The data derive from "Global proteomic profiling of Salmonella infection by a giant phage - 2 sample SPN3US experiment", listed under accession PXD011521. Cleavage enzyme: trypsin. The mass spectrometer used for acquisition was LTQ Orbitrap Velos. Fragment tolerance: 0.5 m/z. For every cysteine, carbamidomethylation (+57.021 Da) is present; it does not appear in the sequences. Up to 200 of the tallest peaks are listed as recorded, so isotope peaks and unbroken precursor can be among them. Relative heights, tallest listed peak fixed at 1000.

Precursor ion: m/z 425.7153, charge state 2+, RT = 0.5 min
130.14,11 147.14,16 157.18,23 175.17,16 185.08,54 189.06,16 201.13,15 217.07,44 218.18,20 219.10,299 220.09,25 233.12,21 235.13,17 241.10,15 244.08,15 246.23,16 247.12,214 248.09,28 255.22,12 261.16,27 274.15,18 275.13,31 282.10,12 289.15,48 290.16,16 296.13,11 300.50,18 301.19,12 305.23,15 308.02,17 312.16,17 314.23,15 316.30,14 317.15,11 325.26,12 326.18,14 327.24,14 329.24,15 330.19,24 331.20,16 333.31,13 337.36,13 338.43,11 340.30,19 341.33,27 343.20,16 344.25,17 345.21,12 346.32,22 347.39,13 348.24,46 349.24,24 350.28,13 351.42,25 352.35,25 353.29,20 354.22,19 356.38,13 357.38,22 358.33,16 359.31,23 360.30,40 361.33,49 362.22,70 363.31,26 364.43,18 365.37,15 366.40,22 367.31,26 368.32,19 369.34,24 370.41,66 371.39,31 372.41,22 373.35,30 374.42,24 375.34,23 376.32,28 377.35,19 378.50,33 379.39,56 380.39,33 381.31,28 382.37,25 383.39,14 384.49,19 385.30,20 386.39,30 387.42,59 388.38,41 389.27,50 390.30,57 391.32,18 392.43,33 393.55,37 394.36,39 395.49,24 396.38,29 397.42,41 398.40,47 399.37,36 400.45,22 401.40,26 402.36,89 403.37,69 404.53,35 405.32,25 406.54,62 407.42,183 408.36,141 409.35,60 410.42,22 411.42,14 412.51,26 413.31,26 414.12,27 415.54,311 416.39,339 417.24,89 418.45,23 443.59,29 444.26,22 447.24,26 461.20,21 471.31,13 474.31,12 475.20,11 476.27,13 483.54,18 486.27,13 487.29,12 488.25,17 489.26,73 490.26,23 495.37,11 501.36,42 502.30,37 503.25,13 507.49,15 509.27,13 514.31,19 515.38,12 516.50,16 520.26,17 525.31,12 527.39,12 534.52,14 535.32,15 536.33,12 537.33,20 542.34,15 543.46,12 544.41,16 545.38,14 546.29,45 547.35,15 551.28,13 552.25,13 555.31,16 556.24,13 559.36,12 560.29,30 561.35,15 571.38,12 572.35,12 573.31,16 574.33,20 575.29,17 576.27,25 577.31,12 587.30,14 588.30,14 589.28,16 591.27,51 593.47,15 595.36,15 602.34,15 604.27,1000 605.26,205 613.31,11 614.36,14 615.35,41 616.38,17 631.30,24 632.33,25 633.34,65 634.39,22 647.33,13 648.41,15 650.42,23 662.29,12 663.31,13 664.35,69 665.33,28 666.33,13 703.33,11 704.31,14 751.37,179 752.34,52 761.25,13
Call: VFDVDGAK
Certainty: 99%
Not ruled out: none
Chemical formula: C38H59N9O13; Share of listed intensity explained: 36%; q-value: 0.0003; Order not fixed by the main ion series: A7-K8
What each peak is:
a2: 219.10
b2: 247.12
y3: 275.13
b3: 362.22
y4: 390.30
y4 isotope: 391.32
p-H2O++: 416.39
b4: 461.20
y5: 489.26
y5 isotope: 490.26
b5: 576.27
b5 isotope: 577.31
y6: 604.27
y6 isotope: 605.26
b6: 633.34
b6 isotope: 634.39
y7: 751.37
y7 isotope: 752.34